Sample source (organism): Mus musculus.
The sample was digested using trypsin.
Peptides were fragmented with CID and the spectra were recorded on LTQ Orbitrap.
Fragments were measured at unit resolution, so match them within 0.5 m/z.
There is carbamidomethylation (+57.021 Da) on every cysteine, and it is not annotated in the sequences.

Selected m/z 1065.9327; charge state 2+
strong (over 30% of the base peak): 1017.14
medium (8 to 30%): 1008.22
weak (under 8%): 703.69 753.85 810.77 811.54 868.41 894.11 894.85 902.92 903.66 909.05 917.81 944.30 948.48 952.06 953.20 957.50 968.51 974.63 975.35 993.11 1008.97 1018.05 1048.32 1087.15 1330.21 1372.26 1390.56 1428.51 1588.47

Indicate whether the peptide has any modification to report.
Yep: phosphorylation on S3.

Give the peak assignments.
810.77 y14(2+); 868.41 y15(2+); 952.06 y16(2+); 902.92 y16-H3PO4(2+); 1017.14 p-H3PO4(2+)

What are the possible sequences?
IDS[Phospho]DDDEEKEGDEEKVAK (almost certain)

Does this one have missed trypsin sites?
The sequence shows 2: after K9 and K15.

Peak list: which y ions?
y14, y15 and y16.